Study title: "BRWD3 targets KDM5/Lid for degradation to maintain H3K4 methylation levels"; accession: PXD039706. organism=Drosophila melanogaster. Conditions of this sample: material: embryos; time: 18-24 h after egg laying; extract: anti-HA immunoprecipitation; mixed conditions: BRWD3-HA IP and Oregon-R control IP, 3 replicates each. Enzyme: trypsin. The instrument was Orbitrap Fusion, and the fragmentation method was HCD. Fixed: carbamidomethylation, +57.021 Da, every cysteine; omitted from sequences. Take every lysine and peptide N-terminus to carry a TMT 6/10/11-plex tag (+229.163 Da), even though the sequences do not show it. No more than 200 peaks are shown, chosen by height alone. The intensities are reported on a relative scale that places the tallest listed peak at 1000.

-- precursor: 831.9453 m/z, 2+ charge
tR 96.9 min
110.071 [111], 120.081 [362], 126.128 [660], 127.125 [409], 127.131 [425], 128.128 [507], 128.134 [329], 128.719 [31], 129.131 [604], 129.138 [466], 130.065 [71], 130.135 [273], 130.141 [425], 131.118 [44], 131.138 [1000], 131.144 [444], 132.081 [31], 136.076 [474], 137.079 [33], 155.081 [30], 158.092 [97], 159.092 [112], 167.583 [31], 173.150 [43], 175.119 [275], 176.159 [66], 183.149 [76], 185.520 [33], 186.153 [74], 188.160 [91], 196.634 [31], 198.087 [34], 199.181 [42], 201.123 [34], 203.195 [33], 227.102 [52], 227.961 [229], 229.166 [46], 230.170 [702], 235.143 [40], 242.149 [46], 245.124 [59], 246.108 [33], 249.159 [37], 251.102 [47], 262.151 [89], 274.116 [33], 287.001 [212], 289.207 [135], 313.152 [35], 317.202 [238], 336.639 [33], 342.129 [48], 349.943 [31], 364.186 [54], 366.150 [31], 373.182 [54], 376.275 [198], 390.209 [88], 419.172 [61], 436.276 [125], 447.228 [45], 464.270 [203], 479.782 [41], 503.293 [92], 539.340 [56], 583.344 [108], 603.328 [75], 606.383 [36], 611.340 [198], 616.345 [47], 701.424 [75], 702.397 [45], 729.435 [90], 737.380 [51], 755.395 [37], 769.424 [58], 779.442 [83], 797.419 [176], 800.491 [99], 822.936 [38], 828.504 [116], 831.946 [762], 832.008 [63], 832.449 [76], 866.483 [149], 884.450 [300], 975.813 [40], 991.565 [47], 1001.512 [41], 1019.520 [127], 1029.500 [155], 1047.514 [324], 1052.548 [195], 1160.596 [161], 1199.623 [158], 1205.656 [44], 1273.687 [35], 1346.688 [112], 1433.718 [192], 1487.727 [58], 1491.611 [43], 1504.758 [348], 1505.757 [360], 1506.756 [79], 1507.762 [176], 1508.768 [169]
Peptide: SFFWSYILQSR [0.99]
Mods: only the fixed ones
Formula: C78[13C]4H116N17[15N]O19
Calculated monoisotopic mass: 1661.8769 Da
Mass error: -0.5 ppm
Explained intensity: 72%
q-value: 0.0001
Species: Drosophila melanogaster
Observed mass: 1661.876 Da
Assigned peaks:
mz,ion
120.081,F immonium
126.128,reporter ion
127.125,reporter ion
127.131,reporter ion
128.128,reporter ion
128.134,reporter ion
129.131,reporter ion
129.138,reporter ion
130.135,reporter ion
130.141,reporter ion
131.138,reporter ion
131.144,reporter ion
136.076,Y immonium
137.079,Y immonium isotope
158.092,y1-NH3
159.092,W immonium
175.119,y1
230.170,intact tag
242.149,LQ internal
245.124,y2-NH3
251.102,SY internal
262.151,y2
274.116,WS internal
289.207,a1
317.202,b1
364.186,SYI internal
373.182,y3-NH3
390.209,y3
436.276,a2
464.270,b2
503.293,y4
583.344,a3
611.340,b3
769.424,a4
779.442,y6
797.419,b4
822.936,parent-H2O²⁺
831.946,parent²⁺
832.449,parent²⁺ isotope
884.450,b5
1019.520,a6
1029.500,b6-H2O
1047.514,b6
1052.548,y8
1160.596,b7
1199.623,y9
1273.687,b8
1346.688,y10